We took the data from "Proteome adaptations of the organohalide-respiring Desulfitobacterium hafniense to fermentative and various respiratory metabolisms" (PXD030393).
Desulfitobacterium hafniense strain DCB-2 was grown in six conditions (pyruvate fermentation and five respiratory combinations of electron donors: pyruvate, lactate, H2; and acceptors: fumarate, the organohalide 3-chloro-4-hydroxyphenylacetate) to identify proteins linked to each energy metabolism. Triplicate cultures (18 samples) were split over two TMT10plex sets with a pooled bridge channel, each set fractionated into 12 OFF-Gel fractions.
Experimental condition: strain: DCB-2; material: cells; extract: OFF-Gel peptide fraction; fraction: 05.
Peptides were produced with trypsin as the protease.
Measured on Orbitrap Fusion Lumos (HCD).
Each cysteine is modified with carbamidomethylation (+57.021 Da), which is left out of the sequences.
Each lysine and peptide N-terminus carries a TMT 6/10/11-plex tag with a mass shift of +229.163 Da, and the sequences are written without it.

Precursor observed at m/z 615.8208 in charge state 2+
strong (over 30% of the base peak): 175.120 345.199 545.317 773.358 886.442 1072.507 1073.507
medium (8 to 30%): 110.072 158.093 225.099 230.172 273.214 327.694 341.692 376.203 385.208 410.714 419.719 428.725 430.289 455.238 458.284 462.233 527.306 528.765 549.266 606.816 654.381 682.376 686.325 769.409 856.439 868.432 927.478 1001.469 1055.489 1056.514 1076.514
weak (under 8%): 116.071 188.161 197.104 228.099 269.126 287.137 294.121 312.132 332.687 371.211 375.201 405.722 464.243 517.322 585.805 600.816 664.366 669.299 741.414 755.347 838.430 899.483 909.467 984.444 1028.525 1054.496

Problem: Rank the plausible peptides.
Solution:
  DISHSSAER 0.99

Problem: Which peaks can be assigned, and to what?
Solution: 110.07 = imm H; 158.09 = y1-NH3; 175.12 = y1; 197.10 = internal-SH-CO; 225.10 = internal-SH; 230.17 = intact tag; 287.14 = y2-NH3; 294.12 = internal-SHS-H2O; 312.13 = internal-SHS; 332.69 = b4-H2O^2; 341.69 = b4^2; 345.20 = b1; 375.20 = y3; 376.20 = b5-H2O^2; 385.21 = b5^2; 419.72 = b6-H2O^2; 428.73 = b6^2; 430.29 = a2; 455.24 = b7-H2O^2; 458.28 = b2; 462.23 = y4; 464.24 = b7^2; 517.32 = a3; 527.31 = b3-H2O; 528.77 = b8^2; 545.32 = b3; 549.27 = y5; 606.82 = precursor-H2O^2; 654.38 = a4; 664.37 = b4-H2O; 669.30 = y6-NH3; 682.38 = b4; 686.33 = y6; 741.41 = a5; 755.35 = y7-H2O; 769.41 = b5; 773.36 = y7; 838.43 = b6-H2O; 856.44 = b6; 868.43 = y8-H2O; 886.44 = y8; 899.48 = a7; 909.47 = b7-H2O; 927.48 = b7; 1028.53 = a8; 1056.51 = b8